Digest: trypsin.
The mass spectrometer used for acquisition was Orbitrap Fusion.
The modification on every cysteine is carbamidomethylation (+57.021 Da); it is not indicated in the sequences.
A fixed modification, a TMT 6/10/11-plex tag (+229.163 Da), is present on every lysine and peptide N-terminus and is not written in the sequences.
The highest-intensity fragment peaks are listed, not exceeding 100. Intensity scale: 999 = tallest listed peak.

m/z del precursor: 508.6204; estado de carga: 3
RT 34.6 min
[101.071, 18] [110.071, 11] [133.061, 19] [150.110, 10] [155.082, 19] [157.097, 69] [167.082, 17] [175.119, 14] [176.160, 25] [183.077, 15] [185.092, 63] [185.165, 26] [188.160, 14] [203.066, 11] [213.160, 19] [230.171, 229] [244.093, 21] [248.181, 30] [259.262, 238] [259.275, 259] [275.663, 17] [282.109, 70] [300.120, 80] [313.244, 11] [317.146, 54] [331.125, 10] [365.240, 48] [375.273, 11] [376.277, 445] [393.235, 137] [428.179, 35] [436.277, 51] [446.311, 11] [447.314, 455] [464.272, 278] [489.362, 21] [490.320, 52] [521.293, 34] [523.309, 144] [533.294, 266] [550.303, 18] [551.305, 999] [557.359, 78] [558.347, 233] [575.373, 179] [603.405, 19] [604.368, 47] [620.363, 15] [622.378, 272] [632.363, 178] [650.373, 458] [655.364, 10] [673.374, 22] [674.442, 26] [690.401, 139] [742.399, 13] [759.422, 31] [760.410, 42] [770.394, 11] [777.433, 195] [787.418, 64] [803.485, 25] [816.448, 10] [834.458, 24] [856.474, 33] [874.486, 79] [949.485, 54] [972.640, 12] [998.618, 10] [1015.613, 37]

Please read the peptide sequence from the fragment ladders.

The 3+ precursor at m/z 508.6204 corresponds to a neutral mass of 1522.839 Da.

y ladder (C-terminus first), start = water + proton (19.018):
y1 376.277: +357.259 = K(+229.16)
y2 447.314: +71.037 = A
y3 575.373: +128.059 = Q
y4 690.401: +115.028 = D
y5 777.433: +87.032 = S
y6 874.486: +97.053 = P
From the final y ion to the full peptide (MH+): 649.36 = a gap of unknown composition

The b ions, taken from the N-terminus, build up from a proton (1.007):
b1 393.235: +392.228 = Y with the terminal +229.16
b2 464.272: +71.037 = A
b3 551.305: +87.033 = S
b4 650.373: +99.068 = V
b6 834.458: +184.085 = a gap that fits P + S (order open)
b7 949.485: +115.027 = D
Final b -> MH+ less water: 556.35 = a gap of unknown composition

The sequence assigned to this spectrum is YASVPSDQAK, and its computed mass is 1522.840 Da.

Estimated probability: 99%
Peak assignments: 551.305 (b3), 650.373 (b4), 447.314 (y2), 376.277 (y1), 464.272 (b2), 622.378 (a4), 533.294 (b3-H2O), 558.347 (y3-NH3), 230.171 (intact tag), 777.433 (y5), 575.373 (y3), 632.363 (b4-H2O), 523.309 (a3), 690.401 (y4), 393.235 (b1), 300.120 (internal-PSD), 874.486 (y6), 557.359 (y3-H2O), 282.109 (internal-PSD-H2O), 157.097 (internal-PS-CO), 185.092 (internal-PS), 949.485 (b7), 436.277 (a2), 365.240 (a1), 760.410 (y5-NH3), 428.179 (internal-PSDQ), 856.474 (y6-H2O), 759.422 (y5-H2O), 834.458 (b6), 673.374 (y4-NH3), 244.093 (internal-DQ), 101.071 (imm(Q)), 167.082 (internal-PS-H2O), 203.066 (internal-SD), 331.125 (internal-SDQ), 816.448 (b6-H2O)